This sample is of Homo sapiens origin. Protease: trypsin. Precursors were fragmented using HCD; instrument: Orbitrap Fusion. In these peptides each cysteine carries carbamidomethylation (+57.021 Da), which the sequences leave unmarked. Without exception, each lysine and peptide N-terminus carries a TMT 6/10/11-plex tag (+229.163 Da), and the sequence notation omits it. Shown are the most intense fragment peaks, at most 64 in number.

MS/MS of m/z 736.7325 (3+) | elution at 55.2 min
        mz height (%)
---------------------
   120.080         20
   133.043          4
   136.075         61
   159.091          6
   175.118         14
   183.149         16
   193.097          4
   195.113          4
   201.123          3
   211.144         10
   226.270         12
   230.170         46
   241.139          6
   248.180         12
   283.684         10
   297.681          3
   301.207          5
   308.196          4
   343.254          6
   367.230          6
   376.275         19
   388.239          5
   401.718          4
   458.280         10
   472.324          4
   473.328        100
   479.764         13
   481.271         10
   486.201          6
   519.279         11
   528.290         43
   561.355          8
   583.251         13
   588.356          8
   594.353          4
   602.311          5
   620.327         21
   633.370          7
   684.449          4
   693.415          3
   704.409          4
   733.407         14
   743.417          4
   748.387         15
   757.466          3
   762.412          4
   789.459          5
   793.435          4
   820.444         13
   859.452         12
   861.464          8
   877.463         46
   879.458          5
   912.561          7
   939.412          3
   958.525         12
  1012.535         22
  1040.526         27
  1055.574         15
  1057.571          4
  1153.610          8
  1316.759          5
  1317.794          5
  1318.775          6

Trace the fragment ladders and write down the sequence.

Since the precursor at m/z 736.7325 has charge 3+, its neutral mass is 2207.176 Da.

From a start of water plus a proton (19.018), the y ions read from the C-terminal end:
y1 376.275: +357.257 = K(+229.16)
y2 473.328: +97.053 = P
y3 588.356: +115.028 = D
y4 748.387: +160.031 = C(+57.02)
y5 861.464: +113.077 = L/I
y6 958.525: +97.061 = P
y7 1055.574: +97.049 = P
Gap from the last y ion to MH+: 1152.61 = residues not identified by this step

b-ion ladder, read starting at the N-terminus, from a single proton (1.007):
b1 301.207: +300.200 = A with the terminal +229.16
b2 388.239: +87.032 = S
b3 519.279: +131.040 = M
b4 620.327: +101.048 = T
b5 733.407: +113.080 = L/I
b6 820.444: +87.037 = S
b7 877.463: +57.019 = G
b8 1040.526: +163.063 = Y
b9 1153.610: +113.084 = L/I

So the match is ASMTLSGYLPPLCDPK, and its mass works out to 2207.174 Da. Note that the steps do not separate L from I.

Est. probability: 99%
Assigned peaks:
133.043 Imm-C(cam)
136.075 Imm-Y
183.149 int. LP-CO
195.113 int. PP
201.123 int. LS
211.144 int. LP
230.170 tag ion
301.207 b1
308.196 int. LPP
376.275 y1
388.239 b2
473.328 y2
479.764 y6 2+
486.201 int. PLCD
519.279 b3
528.290 y7 2+
583.251 int. PPLCD
588.356 y3
602.311 b4-H2O
620.327 b4
733.407 b5
748.387 y4
820.444 b6
859.452 b7-H2O
861.464 y5
877.463 b7
958.525 y6
1012.535 a8
1040.526 b8
1055.574 y7
1153.610 b9